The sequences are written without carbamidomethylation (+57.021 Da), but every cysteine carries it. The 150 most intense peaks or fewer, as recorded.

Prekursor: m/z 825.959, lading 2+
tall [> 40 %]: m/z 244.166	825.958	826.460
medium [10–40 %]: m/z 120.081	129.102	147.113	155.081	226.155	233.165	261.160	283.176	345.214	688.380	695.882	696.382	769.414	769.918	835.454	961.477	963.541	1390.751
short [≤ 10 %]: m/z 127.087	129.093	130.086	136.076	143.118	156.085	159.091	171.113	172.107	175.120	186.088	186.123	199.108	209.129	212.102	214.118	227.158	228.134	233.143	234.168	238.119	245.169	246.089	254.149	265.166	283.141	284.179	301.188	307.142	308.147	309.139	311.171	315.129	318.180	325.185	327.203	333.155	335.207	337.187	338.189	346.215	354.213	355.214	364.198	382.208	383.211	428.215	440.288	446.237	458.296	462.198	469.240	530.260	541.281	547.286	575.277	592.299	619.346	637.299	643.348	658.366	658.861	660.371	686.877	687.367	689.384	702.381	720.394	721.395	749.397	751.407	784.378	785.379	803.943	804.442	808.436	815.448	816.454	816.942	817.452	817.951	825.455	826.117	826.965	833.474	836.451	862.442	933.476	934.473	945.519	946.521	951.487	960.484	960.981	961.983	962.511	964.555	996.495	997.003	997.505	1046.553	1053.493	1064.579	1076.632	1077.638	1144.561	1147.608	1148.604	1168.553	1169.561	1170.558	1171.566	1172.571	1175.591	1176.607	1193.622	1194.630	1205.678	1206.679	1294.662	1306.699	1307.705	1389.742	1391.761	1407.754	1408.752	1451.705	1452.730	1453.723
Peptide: LFGQELKFTEITPK (99%)
Mods: none | Elemental formula: C78H123N17O22 | Bonds covered: 12 of 13 | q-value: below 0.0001 | Protein's organism: Nematostella vectensis
Peaks accounted for: 244.166 [y2] | 825.958 [prec^2+] | 826.460 [prec^2+ 13C] | 129.102 [y1-H2O] | 226.155 [y2-H2O] | 695.882 [y12^2+] | 233.165 [a2] | 120.081 [imm F] | 345.214 [y3] | 147.113 [y1] | 963.541 [b8] | 261.160 [b2] | 835.454 [y7] | 769.414 [y13^2+] | 769.918 [y13^2+ 13C] | 688.380 [y6] | 696.382 [y12^2+ 13C] | 1390.751 [y12] | 1407.754 [b12] | 817.452 [prec-NH3^2+] | 1076.632 [y9] | 826.965 [prec^2+ 13C2] | 186.088 [internal GQ] | 1193.622 [b10] | 458.296 [y4] | 575.277 [b5] | 130.086 [y1-NH3] | 1408.752 [b12 13C] | 315.129 [internal GQE] | 816.942 [prec-H2O^2+] | 1391.761 [y12 13C] | 245.169 [y2 13C] | 1046.553 [b9-H2O] | 327.203 [y3-H2O] | 171.113 [internal TP-CO] | 1205.678 [y10] | 333.155 [internal FGQ] | 199.108 [internal TP] | 1077.638 [y9 13C] | 836.451 [y7 13C] | 816.454 [b7] | 658.861 [y11-NH3^2+] | 547.286 [a5] | 446.237 [b4] | 945.519 [b8-H2O] | 1175.591 [b10-H2O] | 658.366 [y11-H2O^2+] | 1389.742 [b12-H2O] | 428.215 [internal GQEL] | 1194.630 [b10 13C] | 462.198 [internal FGQE] | 1306.699 [b11] | 686.877 [y12-H2O^2+] | 227.158 [y2-H2O 13C] | 318.180 [b3] | 817.951 [prec-NH3^2+ 13C] | 946.521 [b8-H2O 13C] | 234.168 [a2 13C] | 346.215 [y3 13C] | 1206.679 [y10 13C] | 687.367 [y12-NH3^2+] | 440.288 [y4-H2O] | 1064.579 [b9] | 689.384 [y6 13C]

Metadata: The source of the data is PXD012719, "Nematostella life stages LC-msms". Origin (species): Nematostella vectensis. Eggs dejellied with cysteine; lysis in 8 M urea/ammonium bicarbonate, DTT/iodoacetamide, trypsin digestion, C18 StageTip desalting; nanoUHPLC 180-min gradient on 50 cm PepMap C18, Q Exactive Plus, data-dependent top-15 HCD. Protease: trypsin. Fragmentation method: HCD.